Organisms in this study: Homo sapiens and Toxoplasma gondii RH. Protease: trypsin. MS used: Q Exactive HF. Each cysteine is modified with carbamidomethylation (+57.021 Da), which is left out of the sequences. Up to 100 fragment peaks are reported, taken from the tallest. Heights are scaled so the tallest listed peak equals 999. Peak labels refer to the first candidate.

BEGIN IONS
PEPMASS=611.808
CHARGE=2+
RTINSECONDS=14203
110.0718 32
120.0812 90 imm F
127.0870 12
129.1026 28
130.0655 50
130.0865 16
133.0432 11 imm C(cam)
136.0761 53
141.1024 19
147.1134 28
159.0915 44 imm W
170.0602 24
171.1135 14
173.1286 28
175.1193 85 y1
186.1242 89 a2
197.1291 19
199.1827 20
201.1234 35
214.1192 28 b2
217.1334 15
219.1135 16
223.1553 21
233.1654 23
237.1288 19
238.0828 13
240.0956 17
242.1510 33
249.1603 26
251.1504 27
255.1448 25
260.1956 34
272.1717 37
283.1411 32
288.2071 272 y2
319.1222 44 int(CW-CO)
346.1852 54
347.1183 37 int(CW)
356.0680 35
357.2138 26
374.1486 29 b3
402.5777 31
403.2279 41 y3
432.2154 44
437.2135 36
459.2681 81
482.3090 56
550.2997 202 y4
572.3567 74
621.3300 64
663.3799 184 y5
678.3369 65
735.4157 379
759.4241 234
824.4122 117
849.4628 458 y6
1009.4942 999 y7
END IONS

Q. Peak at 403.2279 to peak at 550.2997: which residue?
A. Gap of 147.0718 observed, consistent with residue mass 147.0684 for phenylalanine (F).

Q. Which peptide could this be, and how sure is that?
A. NVCWLFDLR, 99%

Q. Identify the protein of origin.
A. WD domain, G-beta repeat-containing protein (BN1205_105900, V4Z2Z7, Toxoplasma gondii), residues 168 to 176.